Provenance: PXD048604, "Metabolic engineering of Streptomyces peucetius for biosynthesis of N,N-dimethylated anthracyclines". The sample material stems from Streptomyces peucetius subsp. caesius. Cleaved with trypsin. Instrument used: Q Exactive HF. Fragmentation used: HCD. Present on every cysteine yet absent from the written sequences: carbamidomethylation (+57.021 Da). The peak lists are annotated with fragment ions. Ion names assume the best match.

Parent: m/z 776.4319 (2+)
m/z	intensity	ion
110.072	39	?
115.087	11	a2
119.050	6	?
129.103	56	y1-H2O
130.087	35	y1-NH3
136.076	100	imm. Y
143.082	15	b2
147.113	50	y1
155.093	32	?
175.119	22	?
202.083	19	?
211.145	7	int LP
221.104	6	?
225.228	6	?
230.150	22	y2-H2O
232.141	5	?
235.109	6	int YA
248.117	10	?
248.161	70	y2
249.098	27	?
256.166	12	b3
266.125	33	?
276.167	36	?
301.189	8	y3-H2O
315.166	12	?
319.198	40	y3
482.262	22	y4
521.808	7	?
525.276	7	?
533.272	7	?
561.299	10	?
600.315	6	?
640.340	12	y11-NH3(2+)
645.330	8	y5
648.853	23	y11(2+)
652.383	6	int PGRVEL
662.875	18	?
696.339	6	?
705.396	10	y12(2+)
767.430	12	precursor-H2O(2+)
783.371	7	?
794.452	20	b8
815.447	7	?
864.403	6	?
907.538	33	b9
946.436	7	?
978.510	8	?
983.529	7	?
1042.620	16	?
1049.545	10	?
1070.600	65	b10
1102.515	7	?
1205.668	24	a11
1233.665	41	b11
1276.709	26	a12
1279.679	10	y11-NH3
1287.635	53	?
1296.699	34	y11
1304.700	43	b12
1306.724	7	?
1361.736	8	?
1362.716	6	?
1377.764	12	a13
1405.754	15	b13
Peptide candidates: {"AALPGRVELYYATK": "99%"}
Precursor error: +2.3 ppm
Backbone bonds with an ion: 8 of 13